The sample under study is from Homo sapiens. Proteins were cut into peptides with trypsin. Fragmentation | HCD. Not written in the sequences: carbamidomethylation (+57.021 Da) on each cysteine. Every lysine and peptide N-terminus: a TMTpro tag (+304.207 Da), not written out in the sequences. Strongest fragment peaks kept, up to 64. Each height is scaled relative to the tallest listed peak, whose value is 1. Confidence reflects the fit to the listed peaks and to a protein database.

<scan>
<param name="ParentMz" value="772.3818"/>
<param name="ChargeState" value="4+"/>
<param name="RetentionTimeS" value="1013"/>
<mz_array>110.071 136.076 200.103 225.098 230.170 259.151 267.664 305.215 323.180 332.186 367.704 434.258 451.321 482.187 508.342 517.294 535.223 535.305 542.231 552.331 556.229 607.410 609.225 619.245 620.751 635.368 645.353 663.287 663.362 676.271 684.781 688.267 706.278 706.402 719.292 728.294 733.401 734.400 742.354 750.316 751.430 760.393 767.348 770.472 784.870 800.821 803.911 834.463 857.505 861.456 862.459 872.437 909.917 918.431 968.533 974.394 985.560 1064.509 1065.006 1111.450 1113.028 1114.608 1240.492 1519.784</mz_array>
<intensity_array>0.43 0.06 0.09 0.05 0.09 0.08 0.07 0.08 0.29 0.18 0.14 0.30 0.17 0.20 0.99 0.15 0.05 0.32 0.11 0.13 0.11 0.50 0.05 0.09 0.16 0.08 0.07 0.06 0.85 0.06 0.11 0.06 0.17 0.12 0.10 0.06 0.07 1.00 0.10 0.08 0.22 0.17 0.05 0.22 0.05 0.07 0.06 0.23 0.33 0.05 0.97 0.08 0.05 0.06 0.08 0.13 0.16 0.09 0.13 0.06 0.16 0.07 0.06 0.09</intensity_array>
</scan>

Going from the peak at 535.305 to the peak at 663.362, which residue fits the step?
With a residue mass of 128.059, glutamine (Q) matches the gap of 128.057.

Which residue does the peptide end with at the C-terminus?
K, lysine.

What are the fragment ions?
y1 451.321, y2 508.342, y3 607.410, y4 770.472, y5 857.505, y6 985.560, y7 1114.608, y11 1519.784, y11^2+ 760.393, y12^2+ 803.911, y13^2+ 872.437, y17^2+ 1064.509, y18^2+ 1113.028, y18^3+ 742.354, b1 434.258, b2 535.305, b3 663.362, b4 734.400, b5 862.459, b15^2+ 918.431, y6-NH3 968.533, b2-H2O 517.294, b3-H2O 645.353, b15-NH3^2+ 909.917, a3 635.368, a4 706.402, a5 834.463, internal QA 200.103, internal HS 225.098, internal PPDGD 482.187, internal PGNHE 535.223, internal PDGDHS 609.225, internal PPDGDH 619.245, internal PGNHEQ 663.287, H immonium 110.071, Y immonium 136.076, whole tag 305.215, y17^2+ 13C 1065.006

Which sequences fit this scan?
* ETQAQPPDGDHSPGNHEQSYVGK	secure

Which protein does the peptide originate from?
Peroxisomal membrane protein PEX16 (PEX16, Q9Y5Y5), residues 147 to 169.

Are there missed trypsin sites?
It has none.

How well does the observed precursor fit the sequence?
The calculated value is m/z 772.3819, and the resulting error is -0.2 ppm.